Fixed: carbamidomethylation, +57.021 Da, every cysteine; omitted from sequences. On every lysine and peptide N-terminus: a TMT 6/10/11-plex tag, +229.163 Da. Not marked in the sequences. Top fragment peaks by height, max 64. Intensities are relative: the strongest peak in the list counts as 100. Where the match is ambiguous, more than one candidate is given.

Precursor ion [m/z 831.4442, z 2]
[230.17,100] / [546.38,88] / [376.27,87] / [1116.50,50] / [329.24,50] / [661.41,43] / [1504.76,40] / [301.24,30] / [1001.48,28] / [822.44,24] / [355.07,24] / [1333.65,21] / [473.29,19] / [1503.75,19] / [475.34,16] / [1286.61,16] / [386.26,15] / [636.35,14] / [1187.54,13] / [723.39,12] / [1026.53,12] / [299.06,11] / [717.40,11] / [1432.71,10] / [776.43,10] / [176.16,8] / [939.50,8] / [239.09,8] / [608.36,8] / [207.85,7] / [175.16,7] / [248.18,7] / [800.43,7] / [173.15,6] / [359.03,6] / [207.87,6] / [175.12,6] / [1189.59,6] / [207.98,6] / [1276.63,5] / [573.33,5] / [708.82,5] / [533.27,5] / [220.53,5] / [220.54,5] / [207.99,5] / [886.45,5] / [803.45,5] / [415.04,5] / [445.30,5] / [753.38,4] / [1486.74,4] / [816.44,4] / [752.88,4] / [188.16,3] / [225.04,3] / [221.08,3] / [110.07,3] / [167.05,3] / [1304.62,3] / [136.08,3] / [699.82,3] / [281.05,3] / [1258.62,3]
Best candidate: VGSYSYDDAVK, 99%
Elemental formula: C69[13C]8H118N14[15N]2O24; Calculated mass: 1660.8714 Da; Mass error: +1.5 ppm; Intensity explained: 72%; Backbone bonds with an ion: 10 of 10; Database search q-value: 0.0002; Protein: Lipoprotein (DQK91_17760, A0A6P1ZCC8); Residues whose order the peaks leave open: none
Annotated peaks: 136.08 -> Imm-Y, 230.17 -> tag ion, 301.24 -> a1, 329.24 -> b1, 376.27 -> y1, 386.26 -> b2, 445.30 -> a3, 473.29 -> b3, 475.34 -> y2, 546.38 -> y3, 608.36 -> a4, 636.35 -> b4, 661.41 -> y4, 723.39 -> b5, 776.43 -> y5, 822.44 -> prec-H2O 2+, 886.45 -> b6, 939.50 -> y6, 1001.48 -> b7, 1026.53 -> y7, 1116.50 -> b8, 1187.54 -> b9, 1189.59 -> y8, 1258.62 -> y9-H2O, 1276.63 -> y9, 1286.61 -> b10, 1333.65 -> y10

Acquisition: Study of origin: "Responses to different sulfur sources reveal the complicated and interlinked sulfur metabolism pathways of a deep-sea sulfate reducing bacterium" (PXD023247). This one is from Oceanidesulfovibrio marinus. Conditions of this sample: run type: fraction series; strain: CS1; material: cells. Digested with trypsin. Spectra were acquired by HCD fragmentation; the instrument was Q Exactive Plus.